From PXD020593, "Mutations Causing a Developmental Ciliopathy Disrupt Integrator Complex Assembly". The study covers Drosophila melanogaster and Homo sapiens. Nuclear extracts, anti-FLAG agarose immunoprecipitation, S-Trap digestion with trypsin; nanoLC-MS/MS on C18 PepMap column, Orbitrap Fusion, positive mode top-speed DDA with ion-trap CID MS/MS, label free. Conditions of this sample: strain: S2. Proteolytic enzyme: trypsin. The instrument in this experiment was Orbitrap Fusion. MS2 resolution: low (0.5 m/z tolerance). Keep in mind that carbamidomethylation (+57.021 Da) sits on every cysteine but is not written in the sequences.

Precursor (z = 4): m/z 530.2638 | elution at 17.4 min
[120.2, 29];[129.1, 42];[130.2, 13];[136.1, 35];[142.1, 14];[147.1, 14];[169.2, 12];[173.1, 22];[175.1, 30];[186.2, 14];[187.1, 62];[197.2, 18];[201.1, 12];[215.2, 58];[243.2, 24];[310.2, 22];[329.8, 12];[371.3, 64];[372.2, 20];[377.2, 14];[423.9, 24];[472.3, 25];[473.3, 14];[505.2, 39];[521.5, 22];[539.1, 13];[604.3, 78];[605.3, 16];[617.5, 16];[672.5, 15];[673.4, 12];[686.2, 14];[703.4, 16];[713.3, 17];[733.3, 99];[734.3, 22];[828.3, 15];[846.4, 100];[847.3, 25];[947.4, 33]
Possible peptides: {"DGASHAFAQYNKDQLTPVR": "99%"}
Modified residues: none
Elemental formula: C92H140N28O30
Theoretical neutral mass: 2117.0290 Da
Precursor error: -1.4 ppm
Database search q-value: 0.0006
Protein: F-actin-capping protein subunit alpha (cpa, Q9W2N0)
Position in protein: 46-64
Taxon: Drosophila melanogaster
Observed mass: 2117.026 Da
Order taken from the database: D1-G2, A3-A6, A8-Q9, Y10-D13, Q14-L15, P17-V18
Identified fragments: 175.1 [y1], 371.3 [y3], 186.2 [y3++], 472.3 [y4], 713.3 [y6], 617.5 [y10++], 173.1 [b2], 539.1 [b6], 686.2 [b7], 703.4 [b13++], 672.5 [y11-H2O++], 120.2 [immonium F], 136.1 [immonium Y], 372.2 [y3 isotope]